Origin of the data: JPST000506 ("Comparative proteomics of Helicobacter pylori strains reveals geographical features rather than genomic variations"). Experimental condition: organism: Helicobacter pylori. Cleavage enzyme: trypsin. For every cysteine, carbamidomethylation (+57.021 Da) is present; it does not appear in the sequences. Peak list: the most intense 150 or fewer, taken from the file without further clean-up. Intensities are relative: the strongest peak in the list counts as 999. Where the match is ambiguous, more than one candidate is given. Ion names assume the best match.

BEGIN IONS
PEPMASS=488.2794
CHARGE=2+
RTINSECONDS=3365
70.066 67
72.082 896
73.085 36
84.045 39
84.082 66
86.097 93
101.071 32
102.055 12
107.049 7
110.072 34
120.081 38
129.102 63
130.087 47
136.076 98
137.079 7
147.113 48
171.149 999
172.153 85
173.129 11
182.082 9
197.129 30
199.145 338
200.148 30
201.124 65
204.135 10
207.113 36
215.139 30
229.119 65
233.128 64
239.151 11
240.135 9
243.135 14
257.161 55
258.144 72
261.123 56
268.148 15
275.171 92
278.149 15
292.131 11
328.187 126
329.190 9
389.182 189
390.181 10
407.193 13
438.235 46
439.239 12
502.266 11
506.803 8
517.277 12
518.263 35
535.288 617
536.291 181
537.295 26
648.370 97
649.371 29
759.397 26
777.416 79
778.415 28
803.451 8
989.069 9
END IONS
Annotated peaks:
- 171.149: a2
- 72.082: imm V
- 535.288: y4
- 199.145: b2
- 389.182: int. PYQ
- 536.291: y4 M+1
- 328.187: b3
- 136.076: imm Y
- 648.370: y5
- 86.097: imm L/I
- 275.171: y2
- 172.153: a2 M+1
- 777.416: y6
- 258.144: y2-NH3
- 70.066: imm P
- 84.082: imm K-NH3
- 229.119: int. VE
- 201.124: int. VE-CO
- 233.128: int. PY-CO
- 129.102: y1-H2O
- 261.123: int. PY
- 257.161: y2-H2O
- 147.113: y1
- 130.087: y1-NH3
- 438.235: y3
- 84.045: imm E-H2O
- 73.085: imm V M+1
- 518.263: y4-NH3
- 101.071: imm Q
- 200.148: b2 M+1
- 215.139: int. EI-CO
- 649.371: y5 M+1
- 778.415: y6 M+1
- 537.295: y4 M+2
- 268.148: y4++
- 243.135: int. EI
- 517.277: y4-H2O
- 102.055: imm E
- 439.239: y3 M+1
- 502.266: int. IPYQ
- 292.131: int. YQ
- 329.190: b3 M+1
- 137.079: imm Y M+1
Best candidate: VVEIPYQK, 99%
Formula: C46H74N10O13
Theoretical neutral mass: 974.5437 Da
Explained intensity: 95%